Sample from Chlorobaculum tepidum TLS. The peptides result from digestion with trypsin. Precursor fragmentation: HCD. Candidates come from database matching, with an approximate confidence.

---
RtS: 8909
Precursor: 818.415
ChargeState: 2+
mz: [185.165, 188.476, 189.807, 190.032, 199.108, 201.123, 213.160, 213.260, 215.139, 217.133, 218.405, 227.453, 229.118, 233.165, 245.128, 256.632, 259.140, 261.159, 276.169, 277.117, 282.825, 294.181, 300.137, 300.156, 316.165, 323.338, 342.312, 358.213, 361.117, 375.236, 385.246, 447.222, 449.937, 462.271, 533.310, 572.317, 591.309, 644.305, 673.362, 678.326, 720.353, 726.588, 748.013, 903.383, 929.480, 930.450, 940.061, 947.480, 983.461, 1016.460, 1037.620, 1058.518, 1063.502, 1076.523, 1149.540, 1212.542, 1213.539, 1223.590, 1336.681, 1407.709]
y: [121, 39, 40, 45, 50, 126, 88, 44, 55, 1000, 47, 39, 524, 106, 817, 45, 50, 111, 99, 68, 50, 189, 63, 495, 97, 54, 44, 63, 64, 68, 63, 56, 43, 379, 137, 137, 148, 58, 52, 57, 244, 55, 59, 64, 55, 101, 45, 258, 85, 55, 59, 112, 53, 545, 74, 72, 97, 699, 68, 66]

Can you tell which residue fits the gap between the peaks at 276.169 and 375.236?
Observed difference: 99.067. Matching residue: valine (V). Residue mass: 99.068.

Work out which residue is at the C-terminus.
Arginine (R).

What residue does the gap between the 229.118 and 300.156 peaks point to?
That is a gap of 71.038, so it matches alanine (A) (residue mass 71.037).

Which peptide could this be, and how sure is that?
LDALFEQVESEVTR
Conf.: confident, 99%

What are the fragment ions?
201.123	a2
229.118	b2
233.165	int LF-28
259.140	y2-17
261.159	int LF
276.169	y2
277.117	int FE
300.156	b3
358.213	y3-17
375.236	y3
447.222	int DALF
591.309	y5
720.353	y6
930.450	y8-17
947.480	y8
1058.518	y9-18
1076.523	y9
1223.590	y10
1336.681	y11
1407.709	y12

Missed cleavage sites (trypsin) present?
Missed cleavages: none.

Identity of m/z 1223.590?
m/z 1223.590, ion y10, the last 10 residues (FEQVESEVTR), charge 1+.